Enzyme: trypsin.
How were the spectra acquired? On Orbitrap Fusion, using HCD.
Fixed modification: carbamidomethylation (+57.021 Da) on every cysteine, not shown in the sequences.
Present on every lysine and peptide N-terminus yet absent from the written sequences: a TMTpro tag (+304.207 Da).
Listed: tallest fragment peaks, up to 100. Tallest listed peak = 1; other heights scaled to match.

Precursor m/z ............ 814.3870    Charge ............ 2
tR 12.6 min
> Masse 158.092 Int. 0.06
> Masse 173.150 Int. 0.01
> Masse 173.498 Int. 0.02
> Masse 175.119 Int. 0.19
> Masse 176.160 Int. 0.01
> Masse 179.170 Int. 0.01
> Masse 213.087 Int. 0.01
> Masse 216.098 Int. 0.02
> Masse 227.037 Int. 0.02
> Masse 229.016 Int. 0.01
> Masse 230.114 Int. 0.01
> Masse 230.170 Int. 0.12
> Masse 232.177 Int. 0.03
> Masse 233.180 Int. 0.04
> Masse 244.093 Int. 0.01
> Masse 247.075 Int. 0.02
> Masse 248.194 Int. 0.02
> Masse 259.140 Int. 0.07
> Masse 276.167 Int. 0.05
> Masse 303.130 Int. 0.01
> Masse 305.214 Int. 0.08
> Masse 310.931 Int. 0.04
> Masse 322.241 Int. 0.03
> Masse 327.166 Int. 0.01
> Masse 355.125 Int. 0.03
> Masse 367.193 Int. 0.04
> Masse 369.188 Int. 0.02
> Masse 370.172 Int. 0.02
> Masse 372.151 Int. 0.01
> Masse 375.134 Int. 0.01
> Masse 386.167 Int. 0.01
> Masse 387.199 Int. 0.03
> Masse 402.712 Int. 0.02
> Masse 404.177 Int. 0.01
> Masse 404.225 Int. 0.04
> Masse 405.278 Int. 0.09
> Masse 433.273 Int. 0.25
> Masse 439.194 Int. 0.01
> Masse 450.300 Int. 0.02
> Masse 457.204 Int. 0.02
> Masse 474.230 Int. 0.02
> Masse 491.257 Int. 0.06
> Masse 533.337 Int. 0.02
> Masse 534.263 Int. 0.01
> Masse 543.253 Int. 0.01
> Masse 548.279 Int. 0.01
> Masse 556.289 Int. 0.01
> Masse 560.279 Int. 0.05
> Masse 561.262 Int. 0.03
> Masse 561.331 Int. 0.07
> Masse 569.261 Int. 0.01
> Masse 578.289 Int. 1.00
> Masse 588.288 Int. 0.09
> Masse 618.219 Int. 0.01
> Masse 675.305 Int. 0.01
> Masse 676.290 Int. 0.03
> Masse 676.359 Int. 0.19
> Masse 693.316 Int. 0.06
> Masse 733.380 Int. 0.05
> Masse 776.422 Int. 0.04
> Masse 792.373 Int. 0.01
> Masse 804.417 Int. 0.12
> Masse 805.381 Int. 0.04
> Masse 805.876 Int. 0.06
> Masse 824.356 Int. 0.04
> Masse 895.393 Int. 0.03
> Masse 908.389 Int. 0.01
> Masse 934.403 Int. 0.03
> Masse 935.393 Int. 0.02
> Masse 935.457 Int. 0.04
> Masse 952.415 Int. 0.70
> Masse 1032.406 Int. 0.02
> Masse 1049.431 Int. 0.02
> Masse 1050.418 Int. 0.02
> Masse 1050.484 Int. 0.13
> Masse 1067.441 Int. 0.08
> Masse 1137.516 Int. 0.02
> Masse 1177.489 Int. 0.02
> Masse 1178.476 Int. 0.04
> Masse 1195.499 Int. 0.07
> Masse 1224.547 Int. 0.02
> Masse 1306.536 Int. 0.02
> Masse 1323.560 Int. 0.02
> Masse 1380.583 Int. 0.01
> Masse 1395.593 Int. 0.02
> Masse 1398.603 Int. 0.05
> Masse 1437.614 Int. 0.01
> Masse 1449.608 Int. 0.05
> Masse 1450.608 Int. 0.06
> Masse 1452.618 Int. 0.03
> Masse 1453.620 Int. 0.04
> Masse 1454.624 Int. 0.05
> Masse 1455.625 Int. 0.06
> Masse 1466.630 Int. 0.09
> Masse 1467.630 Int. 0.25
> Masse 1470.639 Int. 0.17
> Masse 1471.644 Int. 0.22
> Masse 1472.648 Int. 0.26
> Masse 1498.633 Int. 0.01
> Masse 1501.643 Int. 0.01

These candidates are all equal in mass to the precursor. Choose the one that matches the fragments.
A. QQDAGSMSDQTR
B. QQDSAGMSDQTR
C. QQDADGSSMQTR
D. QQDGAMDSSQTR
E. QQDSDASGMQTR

Select D (QQDGAMDSSQTR). b and y ions matched: 12 for A, 10 for B, 10 for C, 20 for D and 10 for E.

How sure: confident
Assigned peaks: [(175.119, "y1"), (276.167, "y2"), (404.225, "y3"), (491.257, "y4"), (578.289, "y5"), (693.316, "y6"), (824.356, "y7"), (895.393, "y8"), (952.415, "y9"), (1067.441, "y10"), (1195.499, "y11"), (433.273, "b1"), (561.331, "b2"), (676.359, "b3"), (733.380, "b4"), (804.417, "b5"), (935.457, "b6"), (1050.484, "b7"), (1137.516, "b8"), (1224.547, "b9"), (158.092, "y1-NH3"), (259.140, "y2-NH3"), (387.199, "y3-NH3"), (474.230, "y4-NH3"), (560.279, "y5-H2O"), (561.262, "y5-NH3"), (675.305, "y6-H2O"), (676.290, "y6-NH3"), (439.194, "y8-H2O²⁺"), (934.403, "y9-H2O"), (935.393, "y9-NH3"), (1049.431, "y10-H2O"), (1050.418, "y10-NH3"), (1177.489, "y11-H2O"), (1178.476, "y11-NH3"), (405.278, "a1"), (533.337, "a2"), (776.422, "a5"), (805.381, "precursor-H2O²⁺"), (805.876, "precursor-NH3²⁺"), (216.098, "SQ internal"), (230.114, "QT internal"), (244.093, "QD internal"), (247.075, "MD internal"), (303.130, "SSQ internal"), (372.151, "QDGA internal"), (375.134, "DGAM internal"), (404.177, "SSQT internal"), (305.214, "tag ion")]